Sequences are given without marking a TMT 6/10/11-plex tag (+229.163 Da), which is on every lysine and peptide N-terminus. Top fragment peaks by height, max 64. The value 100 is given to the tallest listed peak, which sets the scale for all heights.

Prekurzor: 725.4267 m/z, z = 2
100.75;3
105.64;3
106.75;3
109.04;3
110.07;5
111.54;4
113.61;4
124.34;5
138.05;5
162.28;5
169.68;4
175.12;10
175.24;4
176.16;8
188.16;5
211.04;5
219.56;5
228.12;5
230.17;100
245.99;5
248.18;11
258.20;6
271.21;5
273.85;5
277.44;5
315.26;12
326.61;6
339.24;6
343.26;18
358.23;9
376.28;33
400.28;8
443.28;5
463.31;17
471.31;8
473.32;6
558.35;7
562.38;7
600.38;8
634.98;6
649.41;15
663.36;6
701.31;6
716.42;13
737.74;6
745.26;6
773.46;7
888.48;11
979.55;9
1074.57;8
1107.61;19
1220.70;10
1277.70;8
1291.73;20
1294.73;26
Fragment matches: 230.17: tag ion | 376.28: y1 | 1107.61: y9 | 343.26: b1 | 463.31: y2 | 649.41: y4 | 716.42: p-H2O²⁺ | 315.26: a1 | 888.48: b7 | 979.55: y7 | 471.31: b3 | 400.28: b2 | 558.35: b4 | 562.38: y3
Plausible peptides:
1) IGASGWSVSK (prob. 99%)
PTMs: only the fixed ones; Elemental formula: C60[13C]8H110N14[15N]2O18; Calculated mass: 1448.8393 Da; Matched intensity: 50%; Cleavages seen: 8 of 9; Protein's organism: Canis lupus; Neutral mass: 1448.839 Da

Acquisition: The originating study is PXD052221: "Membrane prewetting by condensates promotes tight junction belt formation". Biological source: Canis lupus familiaris. The sample: strain: MDCK-II. The peptides come from proteins digested with trypsin. Instrument: Orbitrap Fusion Lumos.